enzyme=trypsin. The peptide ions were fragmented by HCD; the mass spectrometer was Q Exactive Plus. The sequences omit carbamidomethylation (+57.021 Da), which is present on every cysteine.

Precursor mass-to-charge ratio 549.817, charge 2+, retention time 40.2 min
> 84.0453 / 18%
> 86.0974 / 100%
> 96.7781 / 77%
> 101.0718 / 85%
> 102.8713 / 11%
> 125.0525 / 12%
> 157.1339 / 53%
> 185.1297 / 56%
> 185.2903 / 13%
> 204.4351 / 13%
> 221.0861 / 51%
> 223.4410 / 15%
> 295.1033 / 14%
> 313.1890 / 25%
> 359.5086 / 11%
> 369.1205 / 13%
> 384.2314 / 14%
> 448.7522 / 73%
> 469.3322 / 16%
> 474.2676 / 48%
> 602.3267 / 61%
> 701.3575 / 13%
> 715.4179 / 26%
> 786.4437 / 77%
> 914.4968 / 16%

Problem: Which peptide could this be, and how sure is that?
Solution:
1. LAQAIQAQGAK: 0.99

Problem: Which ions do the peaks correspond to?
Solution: immonium Q-17 = 84.0453, immonium L/I = 86.0974, immonium Q = 101.0718, a2 = 157.1339, b2 = 185.1297, b3 = 313.1890, b4 = 384.2314, y5 = 474.2676, y6 = 602.3267, y7 = 715.4179, y8 = 786.4437, y9 = 914.4968

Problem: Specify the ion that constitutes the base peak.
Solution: The signal at m/z 86.0974 is annotated immonium L/I: the immonium ion of leucine or isoleucine.

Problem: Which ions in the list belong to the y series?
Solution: y5, y6, y7, y8 and y9.

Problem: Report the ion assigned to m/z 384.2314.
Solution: m/z 384.2314 corresponds to b4, i.e. the first 4 residues (LAQA), charge 1+.